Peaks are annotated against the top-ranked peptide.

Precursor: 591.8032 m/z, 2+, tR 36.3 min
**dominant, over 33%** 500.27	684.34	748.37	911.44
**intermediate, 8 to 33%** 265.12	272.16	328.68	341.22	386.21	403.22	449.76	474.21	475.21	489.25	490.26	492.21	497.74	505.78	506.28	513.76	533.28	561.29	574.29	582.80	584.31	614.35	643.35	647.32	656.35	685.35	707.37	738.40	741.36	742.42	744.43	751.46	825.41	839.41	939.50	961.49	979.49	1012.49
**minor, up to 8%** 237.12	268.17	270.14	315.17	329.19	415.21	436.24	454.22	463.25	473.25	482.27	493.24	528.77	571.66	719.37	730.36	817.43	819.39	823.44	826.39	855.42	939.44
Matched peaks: 272.16: b3, 329.19: y3, 386.21: y4, 497.74: y9-H2O 2+, 533.28: y5, 582.80: precursor-H2O 2+, 647.32: y6, 730.36: y7-H2O, 748.37: y7, 911.44: y8, 1012.49: y9
Best hit: GITYTNFGPGR
P(correct): 99%
Elemental formula: C53H79N15O16
Calculated monoisotopic mass: 1181.5829 Da
Precursor mass error: +7.5 ppm
Cleavages seen: 7 of 10
Observed mass: 1181.592 Da

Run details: The sample material stems from Phocaeicola dorei CL02T00C15. Conditions of this sample: strain: CL02T00C15; medium: SAB+ broth. Digested with trypsin. For these measurements the instrument was timsTOF Pro.